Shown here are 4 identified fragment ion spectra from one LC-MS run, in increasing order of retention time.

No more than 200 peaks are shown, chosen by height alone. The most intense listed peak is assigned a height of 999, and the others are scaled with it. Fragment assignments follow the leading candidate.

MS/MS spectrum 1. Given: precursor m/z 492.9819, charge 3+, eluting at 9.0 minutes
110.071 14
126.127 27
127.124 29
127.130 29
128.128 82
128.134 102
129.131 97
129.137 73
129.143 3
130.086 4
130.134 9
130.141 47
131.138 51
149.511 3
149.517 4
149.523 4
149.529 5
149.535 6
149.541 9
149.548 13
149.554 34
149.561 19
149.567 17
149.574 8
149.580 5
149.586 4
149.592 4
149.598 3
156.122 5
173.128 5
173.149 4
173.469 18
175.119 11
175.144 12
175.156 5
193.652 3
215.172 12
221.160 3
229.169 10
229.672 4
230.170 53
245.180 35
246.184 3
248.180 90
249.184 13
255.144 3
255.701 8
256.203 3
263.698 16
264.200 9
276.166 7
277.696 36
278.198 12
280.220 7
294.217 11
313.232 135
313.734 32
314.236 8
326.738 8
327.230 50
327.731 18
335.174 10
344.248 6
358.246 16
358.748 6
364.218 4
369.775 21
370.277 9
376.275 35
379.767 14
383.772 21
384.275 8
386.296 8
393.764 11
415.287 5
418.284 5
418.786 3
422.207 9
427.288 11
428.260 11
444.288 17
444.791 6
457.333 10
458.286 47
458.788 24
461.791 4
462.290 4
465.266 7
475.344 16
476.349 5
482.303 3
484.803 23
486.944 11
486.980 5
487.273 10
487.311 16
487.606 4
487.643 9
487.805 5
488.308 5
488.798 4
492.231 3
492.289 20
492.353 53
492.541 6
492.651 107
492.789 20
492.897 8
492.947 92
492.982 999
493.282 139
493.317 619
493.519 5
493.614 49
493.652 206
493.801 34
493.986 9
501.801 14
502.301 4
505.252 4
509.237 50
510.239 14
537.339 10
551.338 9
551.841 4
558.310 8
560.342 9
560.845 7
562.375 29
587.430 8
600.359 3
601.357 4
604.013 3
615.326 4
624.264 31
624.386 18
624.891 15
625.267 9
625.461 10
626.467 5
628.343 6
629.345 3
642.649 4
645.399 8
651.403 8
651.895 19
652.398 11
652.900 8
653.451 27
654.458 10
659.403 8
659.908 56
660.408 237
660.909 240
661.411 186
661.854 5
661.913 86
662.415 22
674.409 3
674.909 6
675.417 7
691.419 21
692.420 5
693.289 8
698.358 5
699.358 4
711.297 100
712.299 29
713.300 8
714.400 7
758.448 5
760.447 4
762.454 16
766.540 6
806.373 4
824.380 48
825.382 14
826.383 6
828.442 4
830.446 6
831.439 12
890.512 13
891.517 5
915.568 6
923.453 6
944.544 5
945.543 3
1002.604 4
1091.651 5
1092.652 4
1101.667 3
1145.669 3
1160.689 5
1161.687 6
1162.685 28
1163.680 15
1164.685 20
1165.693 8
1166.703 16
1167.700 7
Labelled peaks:
ion	m/z
y1+ +K(+229.16)	376.275
y2+ +V	475.344
y3+ +S	562.375
y4+ +E	691.419
y5+ +A	762.454
y6+ +Q	890.512
b1+ +(+229.16)-K(+229.16)	587.430
b1++	294.217
b2++ +Q	358.246
b3++ +A	393.764
b4+ +E	915.568
b4++	458.286
b5+ +S	1002.604
b5++	501.801
b6+ +V	1101.667
b6++	551.338
y2-H2O+	457.333
prec-H2O+++	486.980
prec-NH3+++	487.311
prec+++	492.982
cleaved tag	230.170
tag reporter	126.127
tag reporter	127.124
tag reporter	127.130
tag reporter	128.128
tag reporter	128.134
tag reporter	129.131
tag reporter	129.137
tag reporter	129.143
tag reporter	130.134
tag reporter	130.141
tag reporter	131.138
b2++ isotope	358.748
b4++ isotope	458.788
y2+ isotope	476.349
prec-NH3+++ isotope	487.643
prec+++ isotope	493.317
prec+++ 2nd isotope	493.652
prec+++ 3rd isotope	493.986
b5++ isotope	502.301
b6++ isotope	551.841
y4+ isotope	692.420
y6+ isotope	891.517
ID: (+229.16)-K(+229.16)QAESVK(+229.16) - probable, 90%
Modifications: a TMT 6/10/11-plex tag on the N-terminus, a TMT 6/10/11-plex tag on K1 and a TMT 6/10/11-plex tag on K7
Mass error: -2.8 ppm

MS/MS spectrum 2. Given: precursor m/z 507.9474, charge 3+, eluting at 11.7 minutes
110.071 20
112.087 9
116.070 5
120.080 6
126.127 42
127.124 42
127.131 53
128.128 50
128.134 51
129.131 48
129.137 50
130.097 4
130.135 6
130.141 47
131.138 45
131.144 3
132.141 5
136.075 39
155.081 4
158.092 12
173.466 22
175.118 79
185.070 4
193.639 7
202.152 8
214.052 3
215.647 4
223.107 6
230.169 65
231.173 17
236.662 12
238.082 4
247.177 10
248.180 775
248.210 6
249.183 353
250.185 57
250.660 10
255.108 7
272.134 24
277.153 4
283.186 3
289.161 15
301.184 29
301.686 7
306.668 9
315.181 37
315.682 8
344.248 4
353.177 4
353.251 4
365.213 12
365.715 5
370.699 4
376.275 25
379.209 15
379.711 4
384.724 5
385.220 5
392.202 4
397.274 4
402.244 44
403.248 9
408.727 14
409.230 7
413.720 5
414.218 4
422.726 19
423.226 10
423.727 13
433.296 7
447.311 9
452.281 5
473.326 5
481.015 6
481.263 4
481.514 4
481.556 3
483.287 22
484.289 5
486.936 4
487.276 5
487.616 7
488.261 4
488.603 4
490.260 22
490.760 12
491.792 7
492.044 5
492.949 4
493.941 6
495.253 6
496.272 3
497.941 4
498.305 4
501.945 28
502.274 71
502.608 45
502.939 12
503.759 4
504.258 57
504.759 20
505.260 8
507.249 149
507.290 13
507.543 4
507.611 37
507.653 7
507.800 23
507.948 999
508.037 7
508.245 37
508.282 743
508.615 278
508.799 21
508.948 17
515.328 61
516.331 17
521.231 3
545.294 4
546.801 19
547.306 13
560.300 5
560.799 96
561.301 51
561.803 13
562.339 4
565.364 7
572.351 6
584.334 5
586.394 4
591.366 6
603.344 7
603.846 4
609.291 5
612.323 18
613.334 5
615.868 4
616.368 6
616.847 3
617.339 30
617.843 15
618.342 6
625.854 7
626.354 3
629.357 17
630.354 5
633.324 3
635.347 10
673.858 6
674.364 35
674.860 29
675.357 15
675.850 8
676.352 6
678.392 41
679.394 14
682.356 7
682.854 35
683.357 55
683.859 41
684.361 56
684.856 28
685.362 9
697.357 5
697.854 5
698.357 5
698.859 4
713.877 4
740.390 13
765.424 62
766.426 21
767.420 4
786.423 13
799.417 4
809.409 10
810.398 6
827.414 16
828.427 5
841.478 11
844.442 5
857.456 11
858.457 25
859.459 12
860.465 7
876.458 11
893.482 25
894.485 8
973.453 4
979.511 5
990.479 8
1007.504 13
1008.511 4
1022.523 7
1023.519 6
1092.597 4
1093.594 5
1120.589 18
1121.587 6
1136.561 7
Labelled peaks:
ion	m/z
y1+ +R	175.118
y2+ +N	289.161
y3+ +I	402.244
y4+ +L	515.328
y5+ +Y	678.392
y6+ +S	765.424
y7+ +Q	893.482
y8+ +E	1022.523
y9+ +N	1136.561
b1++ +(+229.16)-R	193.639
b2++ +N	250.660
b3+ +E	629.357
b3++	315.181
b4++ +Q	379.209
b5+ +S	844.442
b5++	422.726
b6+ +Y	1007.504
b6++	504.258
b7+ +L	1120.589
b7++	560.799
b8++ +I	617.339
b9++ +N	674.364
y1-NH3+	158.092
y2-NH3+	272.134
y3-NH3+	385.220
y4-NH3+	498.305
y7-NH3+	876.458
b2-NH3+	483.287
b3-NH3+	612.323
b3-NH3++	306.668
b4-NH3+	740.390
b4-NH3++	370.699
b5-NH3+	827.414
b5-H2O++	413.720
b6-NH3+	990.479
b6-H2O++	495.253
a6+	979.511
a7+	1092.597
prec-H2O+++	501.945
prec-NH3+++	502.274
prec+++	507.948
internal-YL	277.153
imm. R-NH3	112.087
imm. Y	136.075
cleaved tag	230.169
tag reporter	126.127
tag reporter	127.124
tag reporter	127.131
tag reporter	128.128
tag reporter	128.134
tag reporter	129.131
tag reporter	129.137
tag reporter	130.135
tag reporter	130.141
tag reporter	131.138
tag reporter	131.144
tag reporter isotope	132.141
cleaved tag isotope	231.173
b3++ isotope	315.682
b4++ isotope	379.711
y3+ isotope	403.248
b5-H2O++ isotope	414.218
b5++ isotope	423.226
b2-NH3+ isotope	484.289
prec-NH3+++ isotope	502.608
prec-NH3+++ 2nd isotope	502.939
b6++ isotope	504.759
b6++ 2nd isotope	505.260
prec+++ isotope	508.282
prec+++ 2nd isotope	508.615
prec+++ 3rd isotope	508.948
y4+ isotope	516.331
b7++ isotope	561.301
b7++ 2nd isotope	561.803
b8++ isotope	617.843
b8++ 2nd isotope	618.342
b9++ isotope	674.860
b9++ 2nd isotope	675.357
y5+ isotope	679.394
y6+ isotope	766.426
y7+ isotope	894.485
b6+ isotope	1008.511
y8+ isotope	1023.519
a7+ isotope	1093.594
b7+ isotope	1121.587
ID: (+229.16)-RNEQSYLINR - secure, 99%
Modifications: a TMT 6/10/11-plex tag on the N-terminus
Mass error: -3.8 ppm

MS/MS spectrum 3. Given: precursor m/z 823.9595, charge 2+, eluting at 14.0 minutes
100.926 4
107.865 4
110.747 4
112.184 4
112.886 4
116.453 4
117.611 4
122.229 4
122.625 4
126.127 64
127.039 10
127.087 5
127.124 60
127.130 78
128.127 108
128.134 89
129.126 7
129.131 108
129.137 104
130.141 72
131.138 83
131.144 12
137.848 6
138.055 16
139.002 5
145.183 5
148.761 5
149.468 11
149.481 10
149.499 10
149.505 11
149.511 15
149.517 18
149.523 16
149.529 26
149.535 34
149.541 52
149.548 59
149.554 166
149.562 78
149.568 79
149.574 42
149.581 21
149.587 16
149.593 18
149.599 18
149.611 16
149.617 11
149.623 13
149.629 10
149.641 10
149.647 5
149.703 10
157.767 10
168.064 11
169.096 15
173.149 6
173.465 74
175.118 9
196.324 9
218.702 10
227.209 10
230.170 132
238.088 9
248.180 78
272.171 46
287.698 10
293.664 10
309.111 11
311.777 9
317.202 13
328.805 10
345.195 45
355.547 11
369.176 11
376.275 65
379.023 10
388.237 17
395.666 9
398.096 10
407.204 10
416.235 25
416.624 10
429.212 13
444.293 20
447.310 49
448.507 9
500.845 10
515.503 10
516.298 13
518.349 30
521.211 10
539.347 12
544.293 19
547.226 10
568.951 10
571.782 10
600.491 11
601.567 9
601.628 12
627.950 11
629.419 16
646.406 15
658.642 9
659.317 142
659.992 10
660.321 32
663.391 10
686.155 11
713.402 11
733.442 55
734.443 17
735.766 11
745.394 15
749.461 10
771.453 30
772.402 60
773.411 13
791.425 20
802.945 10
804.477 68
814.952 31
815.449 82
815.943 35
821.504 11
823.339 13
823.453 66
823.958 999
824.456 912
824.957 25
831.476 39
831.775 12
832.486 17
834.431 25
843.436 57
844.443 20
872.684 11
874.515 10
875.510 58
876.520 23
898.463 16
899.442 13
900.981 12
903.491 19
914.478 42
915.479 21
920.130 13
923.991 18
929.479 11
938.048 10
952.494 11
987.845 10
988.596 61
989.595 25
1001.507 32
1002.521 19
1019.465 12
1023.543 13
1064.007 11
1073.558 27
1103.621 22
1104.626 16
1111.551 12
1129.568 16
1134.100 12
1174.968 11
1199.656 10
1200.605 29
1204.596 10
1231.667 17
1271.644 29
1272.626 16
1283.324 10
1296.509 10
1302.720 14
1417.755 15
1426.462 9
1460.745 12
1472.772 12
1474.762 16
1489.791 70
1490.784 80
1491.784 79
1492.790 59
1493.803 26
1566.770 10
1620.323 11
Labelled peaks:
ion	m/z
y1+ +K(+229.16)	376.275
y2+ +A	447.310
y3+ +A	518.349
y4+ +Q	646.406
y5+ +S	733.442
y6+ +A	804.477
y7+ +A	875.510
y8+ +I	988.596
y9+ +D	1103.621
y10+ +Q	1231.667
y11+ +A	1302.720
b1+ +(+229.16)-D	345.195
b2+ +A	416.235
b3+ +Q	544.293
b4+ +D	659.317
b5+ +I	772.402
b6+ +A	843.436
b7+ +A	914.478
b8+ +S	1001.507
b9+ +Q	1129.568
b10+ +A	1200.605
b11+ +A	1271.644
b9-H2O+	1111.551
a1+	317.202
a2+	388.237
a3+	516.298
prec-H2O++	814.952
prec-NH3++	815.449
prec++	823.958
cleaved tag	230.170
tag reporter	126.127
tag reporter	127.124
tag reporter	127.130
tag reporter	128.127
tag reporter	128.134
tag reporter	129.126
tag reporter	129.131
tag reporter	129.137
tag reporter	130.141
tag reporter	131.138
tag reporter	131.144
b4+ isotope	660.321
y5+ isotope	734.443
b5+ isotope	773.411
prec-NH3++ isotope	815.943
prec++ isotope	824.456
prec++ 2nd isotope	824.957
b6+ isotope	844.443
y7+ isotope	876.520
b7+ isotope	915.479
y8+ isotope	989.595
y9+ isotope	1104.626
ID: (+229.16)-DAQDIAASQAAK(+229.16) - secure, 99%
Modifications: a TMT 6/10/11-plex tag on the N-terminus and a TMT 6/10/11-plex tag on K12
Mass error: +0.2 ppm

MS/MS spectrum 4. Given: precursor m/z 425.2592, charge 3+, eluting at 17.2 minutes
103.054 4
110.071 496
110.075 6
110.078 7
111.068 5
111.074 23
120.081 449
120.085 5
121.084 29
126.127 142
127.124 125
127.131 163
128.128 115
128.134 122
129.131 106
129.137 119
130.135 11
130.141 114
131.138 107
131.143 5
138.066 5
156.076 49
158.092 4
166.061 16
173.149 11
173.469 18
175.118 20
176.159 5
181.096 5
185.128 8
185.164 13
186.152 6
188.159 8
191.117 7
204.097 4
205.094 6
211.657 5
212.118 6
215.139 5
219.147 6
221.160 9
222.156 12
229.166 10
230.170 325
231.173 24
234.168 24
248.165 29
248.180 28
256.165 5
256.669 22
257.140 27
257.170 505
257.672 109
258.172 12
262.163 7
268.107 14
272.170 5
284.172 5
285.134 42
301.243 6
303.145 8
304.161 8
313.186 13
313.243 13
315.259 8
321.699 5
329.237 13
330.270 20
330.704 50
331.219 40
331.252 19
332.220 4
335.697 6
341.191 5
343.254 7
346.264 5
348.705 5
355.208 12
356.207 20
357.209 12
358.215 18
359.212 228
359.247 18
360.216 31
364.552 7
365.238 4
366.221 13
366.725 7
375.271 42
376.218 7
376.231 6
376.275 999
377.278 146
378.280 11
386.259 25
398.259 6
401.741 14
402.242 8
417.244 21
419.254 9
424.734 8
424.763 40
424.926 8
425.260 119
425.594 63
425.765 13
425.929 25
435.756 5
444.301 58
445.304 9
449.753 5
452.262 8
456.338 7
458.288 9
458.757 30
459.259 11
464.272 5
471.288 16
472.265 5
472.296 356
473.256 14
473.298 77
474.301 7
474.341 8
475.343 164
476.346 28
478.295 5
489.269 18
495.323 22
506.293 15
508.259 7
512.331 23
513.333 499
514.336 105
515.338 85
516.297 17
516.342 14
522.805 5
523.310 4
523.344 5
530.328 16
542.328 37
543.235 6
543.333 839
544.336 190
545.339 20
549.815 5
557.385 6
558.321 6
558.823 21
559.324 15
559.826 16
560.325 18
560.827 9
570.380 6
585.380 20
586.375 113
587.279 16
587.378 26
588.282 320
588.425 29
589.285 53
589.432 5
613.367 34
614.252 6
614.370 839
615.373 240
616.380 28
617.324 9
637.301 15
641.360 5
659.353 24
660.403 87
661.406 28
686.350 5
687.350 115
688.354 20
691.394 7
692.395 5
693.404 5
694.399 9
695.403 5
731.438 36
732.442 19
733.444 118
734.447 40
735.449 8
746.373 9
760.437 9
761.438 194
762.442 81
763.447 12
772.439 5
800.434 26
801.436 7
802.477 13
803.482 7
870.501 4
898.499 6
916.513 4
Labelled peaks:
ion	m/z
y1+ +K(+229.16)	376.275
y2+ +H	513.333
y2++	257.170
y3+ +F	660.403
y3++	330.704
y4+ +A	731.438
y4++	366.221
y5+ +A	802.477
y5++	401.741
y6++ +L	458.288
b1+ +(+229.16)-E	359.212
b2+ +L	472.296
b3+ +A	543.333
b4+ +A	614.370
b5+ +F	761.438
b6+ +H	898.499
b6++	449.753
y1-NH3+	359.247
y2-H2O+	495.323
a1+	331.219
a2+	444.301
a4+	586.375
a5+	733.444
a6+	870.501
prec-H2O+++	419.254
prec+++	425.260
internal-LA	185.128
internal-LAA	256.165
internal-FH-CO	257.140
internal-FH	285.134
imm. H	110.071
imm. F	120.081
cleaved tag	230.170
tag reporter	126.127
tag reporter	127.124
tag reporter	127.131
tag reporter	128.128
tag reporter	128.134
tag reporter	129.131
tag reporter	129.137
tag reporter	130.135
tag reporter	130.141
tag reporter	131.138
tag reporter	131.143
imm. F isotope	121.084
cleaved tag isotope	231.173
y2++ isotope	257.672
y2++ 2nd isotope	258.172
a1+ isotope	332.220
b1+ isotope	360.216
y4++ isotope	366.725
y1+ isotope	377.278
y1+ 2nd isotope	378.280
y5++ isotope	402.242
prec+++ isotope	425.594
prec+++ 2nd isotope	425.929
a2+ isotope	445.304
b2+ isotope	473.298
b2+ 2nd isotope	474.301
y2+ isotope	514.336
b3+ isotope	544.336
b3+ 2nd isotope	545.339
a4+ isotope	587.378
b4+ isotope	615.373
b4+ 2nd isotope	616.380
y3+ isotope	661.406
y4+ isotope	732.442
a5+ isotope	734.447
a5+ 2nd isotope	735.449
b5+ isotope	762.442
b5+ 2nd isotope	763.447
y5+ isotope	803.482
ID: (+229.16)-ELAAFHK(+229.16) - secure, 99%
Modifications: a TMT 6/10/11-plex tag on the N-terminus and a TMT 6/10/11-plex tag on K7
Mass error: -3.0 ppm

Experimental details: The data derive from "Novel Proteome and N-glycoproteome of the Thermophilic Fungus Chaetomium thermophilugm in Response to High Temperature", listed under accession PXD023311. Sample species: Thermochaetoides thermophila. Recorded for this sample: strain: CGMCC 3.17990; material: mycelium; medium: CCM medium; time: 3 days growth; temperature: 30, 50 and 55 °C mixed in one TMT set; fraction: 10. The enzyme used for digestion was trypsin. Mass spectrometer Q Exactive Plus, fragmentation HCD.